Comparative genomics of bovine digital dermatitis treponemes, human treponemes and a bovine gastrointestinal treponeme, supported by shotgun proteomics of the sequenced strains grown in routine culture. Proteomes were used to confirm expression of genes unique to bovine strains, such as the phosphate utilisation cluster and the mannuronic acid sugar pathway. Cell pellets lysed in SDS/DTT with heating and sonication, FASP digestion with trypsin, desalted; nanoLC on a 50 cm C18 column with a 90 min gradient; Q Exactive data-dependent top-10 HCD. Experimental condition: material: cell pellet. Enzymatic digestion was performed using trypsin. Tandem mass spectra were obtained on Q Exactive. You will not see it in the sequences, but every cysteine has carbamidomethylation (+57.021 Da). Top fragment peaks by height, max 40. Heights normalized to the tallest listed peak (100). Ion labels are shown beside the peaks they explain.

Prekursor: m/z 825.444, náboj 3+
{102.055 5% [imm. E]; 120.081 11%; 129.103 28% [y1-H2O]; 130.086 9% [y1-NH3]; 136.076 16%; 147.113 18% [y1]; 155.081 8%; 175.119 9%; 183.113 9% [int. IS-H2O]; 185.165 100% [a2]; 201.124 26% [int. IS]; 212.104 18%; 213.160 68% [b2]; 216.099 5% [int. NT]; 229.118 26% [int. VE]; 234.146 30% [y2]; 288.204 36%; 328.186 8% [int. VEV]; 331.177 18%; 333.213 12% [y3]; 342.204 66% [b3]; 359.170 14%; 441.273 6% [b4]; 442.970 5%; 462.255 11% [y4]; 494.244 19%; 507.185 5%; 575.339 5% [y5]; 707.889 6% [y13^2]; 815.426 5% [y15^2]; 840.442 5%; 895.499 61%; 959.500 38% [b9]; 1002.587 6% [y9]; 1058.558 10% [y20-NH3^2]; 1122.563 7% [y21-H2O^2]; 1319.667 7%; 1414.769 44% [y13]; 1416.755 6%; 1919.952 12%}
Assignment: LVEVISGM(ox)NTPDTVKDAIIEVSK (near certain)
PTMs: oxidation on M8 | Formula: C107H184N26O38S | Bonds covered: 12 of 22 | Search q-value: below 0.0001 | Protein match: 3-hydroxybutyryl-CoA dehydrogenase (hbd, A0A0B7GU11) | Position in protein: 145-167 | Observed mass: 2473.310 Da | Residues whose order the peaks leave open: L1-V2, I5-M8, P11-V14, K15-I18